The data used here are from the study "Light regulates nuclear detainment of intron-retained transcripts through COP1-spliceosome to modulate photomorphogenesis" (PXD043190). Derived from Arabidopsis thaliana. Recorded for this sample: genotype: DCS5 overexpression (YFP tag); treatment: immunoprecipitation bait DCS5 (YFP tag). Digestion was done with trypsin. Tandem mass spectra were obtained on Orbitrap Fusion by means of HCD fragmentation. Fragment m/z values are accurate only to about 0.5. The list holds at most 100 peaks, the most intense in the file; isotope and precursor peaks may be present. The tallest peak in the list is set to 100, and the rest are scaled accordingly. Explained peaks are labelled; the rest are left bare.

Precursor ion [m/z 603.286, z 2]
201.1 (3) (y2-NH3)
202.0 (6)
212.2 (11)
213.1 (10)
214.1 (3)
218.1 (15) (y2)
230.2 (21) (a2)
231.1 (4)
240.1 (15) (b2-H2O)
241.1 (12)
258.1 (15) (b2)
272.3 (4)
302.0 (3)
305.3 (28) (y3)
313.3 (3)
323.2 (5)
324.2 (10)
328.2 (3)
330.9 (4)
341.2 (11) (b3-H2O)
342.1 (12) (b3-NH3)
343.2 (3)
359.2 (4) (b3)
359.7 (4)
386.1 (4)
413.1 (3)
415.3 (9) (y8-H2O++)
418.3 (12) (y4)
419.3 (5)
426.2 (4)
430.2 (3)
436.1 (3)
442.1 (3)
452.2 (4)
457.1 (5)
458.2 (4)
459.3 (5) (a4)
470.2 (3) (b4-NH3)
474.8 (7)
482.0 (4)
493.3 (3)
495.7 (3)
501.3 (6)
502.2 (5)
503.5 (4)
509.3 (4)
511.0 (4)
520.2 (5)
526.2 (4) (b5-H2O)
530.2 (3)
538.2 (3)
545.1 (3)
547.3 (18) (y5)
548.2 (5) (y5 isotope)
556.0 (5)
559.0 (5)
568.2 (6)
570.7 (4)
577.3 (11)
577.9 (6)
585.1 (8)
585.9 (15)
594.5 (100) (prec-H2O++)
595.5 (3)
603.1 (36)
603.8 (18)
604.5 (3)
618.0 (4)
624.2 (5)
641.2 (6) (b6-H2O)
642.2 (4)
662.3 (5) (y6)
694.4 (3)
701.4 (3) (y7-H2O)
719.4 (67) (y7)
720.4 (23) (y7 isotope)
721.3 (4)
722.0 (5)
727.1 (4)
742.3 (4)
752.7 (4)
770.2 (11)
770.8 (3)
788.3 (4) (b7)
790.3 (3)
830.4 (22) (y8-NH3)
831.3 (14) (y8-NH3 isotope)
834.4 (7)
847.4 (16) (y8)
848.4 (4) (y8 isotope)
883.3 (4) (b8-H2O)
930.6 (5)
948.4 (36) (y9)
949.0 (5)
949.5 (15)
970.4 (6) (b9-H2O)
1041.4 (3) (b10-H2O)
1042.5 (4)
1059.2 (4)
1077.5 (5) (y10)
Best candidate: QETQGDEISAK
Probability: 99%
Chemical formula: C48H80N14O22
Theoretical neutral mass: 1204.5572 Da
Intensity explained: 56%
Cleavages seen: 9 of 10
Order not shown by the fragments: A10-K11